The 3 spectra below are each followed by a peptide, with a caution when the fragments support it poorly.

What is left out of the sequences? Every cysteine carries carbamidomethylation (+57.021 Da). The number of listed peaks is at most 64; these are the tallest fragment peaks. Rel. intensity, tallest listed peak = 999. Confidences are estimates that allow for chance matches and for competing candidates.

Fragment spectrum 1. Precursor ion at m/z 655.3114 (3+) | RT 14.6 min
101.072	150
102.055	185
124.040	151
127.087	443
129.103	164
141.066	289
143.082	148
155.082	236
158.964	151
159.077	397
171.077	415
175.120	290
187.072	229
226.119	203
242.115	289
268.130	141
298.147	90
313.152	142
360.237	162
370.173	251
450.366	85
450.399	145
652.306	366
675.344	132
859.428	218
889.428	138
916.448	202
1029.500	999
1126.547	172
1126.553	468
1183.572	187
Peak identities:
101.072	immonium Q
102.055	immonium E
127.087	internal GP-CO
143.082	internal AA
155.082	internal GP
159.077	a2
171.077	internal P[+15.9949]G
175.120	y1
187.072	b2
226.119	internal PQ
242.115	internal P[+15.9949]GA
268.130	internal GPP[+15.9949]
313.152	internal P[+15.9949]GAA
360.237	y3
370.173	internal P[+15.9949]GAAG
675.344	y6
859.428	y8
889.428	y19²⁺
916.448	y9
1029.500	y10
1126.547	y11
1183.572	y12
Putative peptide: GEP[+15.9949]GAAGPQGPP[+15.9949]GPSGEEGKR
Match confidence: speculative

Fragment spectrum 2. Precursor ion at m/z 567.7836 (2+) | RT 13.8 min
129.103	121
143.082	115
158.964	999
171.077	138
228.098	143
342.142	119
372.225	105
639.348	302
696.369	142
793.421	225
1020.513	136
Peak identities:
129.103	y1-H2O
143.082	internal GP[+15.9949]-CO
171.077	internal GP[+15.9949]
228.098	b3
342.142	b5
372.225	y4
639.348	y7
696.369	y8
793.421	y9
1020.513	y12
Putative peptide: GGP[+15.9949]GGPGPP[+15.9949]GPAGK
Match confidence: speculative

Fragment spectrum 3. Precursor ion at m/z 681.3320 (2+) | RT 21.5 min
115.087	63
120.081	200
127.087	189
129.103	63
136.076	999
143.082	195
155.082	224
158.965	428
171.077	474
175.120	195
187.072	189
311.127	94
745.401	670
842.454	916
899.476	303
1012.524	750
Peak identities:
120.081	immonium F
127.087	internal GP-CO
136.076	immonium Y
143.082	internal P[+15.9949]G-CO
155.082	internal GP
171.077	internal P[+15.9949]G
175.120	y1
187.072	b2
745.401	y7
842.454	y8
899.476	y9
1012.524	y10
Putative peptide: EGYP[+15.9949]GPP[+15.9949]GFVGPR
Match confidence: fair

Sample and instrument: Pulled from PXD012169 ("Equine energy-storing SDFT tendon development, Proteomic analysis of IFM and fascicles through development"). organism=Equus caballus. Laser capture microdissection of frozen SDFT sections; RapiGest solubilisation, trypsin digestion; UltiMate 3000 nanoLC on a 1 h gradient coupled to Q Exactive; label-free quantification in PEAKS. Cleaved with trypsin. Instrument for these spectra: Q Exactive.